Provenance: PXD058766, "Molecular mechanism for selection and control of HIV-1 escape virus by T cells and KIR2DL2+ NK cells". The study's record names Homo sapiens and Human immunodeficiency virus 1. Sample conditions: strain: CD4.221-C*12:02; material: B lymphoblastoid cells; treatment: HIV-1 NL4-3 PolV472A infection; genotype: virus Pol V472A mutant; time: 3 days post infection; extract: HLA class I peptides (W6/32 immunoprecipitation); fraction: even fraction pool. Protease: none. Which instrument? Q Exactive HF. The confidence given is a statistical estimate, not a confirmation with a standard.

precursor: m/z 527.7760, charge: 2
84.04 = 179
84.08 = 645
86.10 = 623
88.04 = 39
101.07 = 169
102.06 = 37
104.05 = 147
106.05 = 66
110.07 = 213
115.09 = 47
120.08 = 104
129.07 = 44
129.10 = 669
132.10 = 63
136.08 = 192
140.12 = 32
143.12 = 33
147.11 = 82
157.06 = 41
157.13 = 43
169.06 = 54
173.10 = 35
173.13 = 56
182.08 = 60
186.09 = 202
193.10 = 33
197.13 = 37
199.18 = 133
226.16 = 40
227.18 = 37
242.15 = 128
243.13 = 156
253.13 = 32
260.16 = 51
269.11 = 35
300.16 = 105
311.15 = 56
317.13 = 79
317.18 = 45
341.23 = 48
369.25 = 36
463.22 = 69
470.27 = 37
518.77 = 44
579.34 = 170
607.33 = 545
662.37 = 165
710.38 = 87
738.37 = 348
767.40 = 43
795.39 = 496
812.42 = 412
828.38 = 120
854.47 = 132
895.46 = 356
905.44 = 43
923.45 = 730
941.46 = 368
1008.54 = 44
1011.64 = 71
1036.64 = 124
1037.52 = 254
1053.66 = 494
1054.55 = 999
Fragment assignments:
y_1 +L	132.10
y_2 +Q	260.16
y_3 +G	317.18
y_8	941.46
b_3 +IAR	341.23
b_4 +E	470.27
b_5 +H	607.33
b_6 +M	738.37
b_7 +G	795.39
b_8 +Q	923.45
y_2-H2O	242.15
y_2-NH3	243.13
y_3-NH3	300.16
b_8-H2O	905.44
a_2	157.13
a_5	579.34
a_6	710.38
a_7	767.40
precursor-H2O++	518.77
precursor	1054.55
int(MGQ)	317.13
imm. E-H2O	84.04
imm. L/I	86.10
imm. Q	101.07
imm. E	102.06
imm. M	104.05
imm. H	110.07
Sequence: IAREHMGQL
Certainty: confident, 99%
Could also be: none close
Mods: none; Error: -1.4 ppm; Intensity explained: 54%; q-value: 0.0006; Organism: Homo sapiens; Stretches of unproven order: A2-R3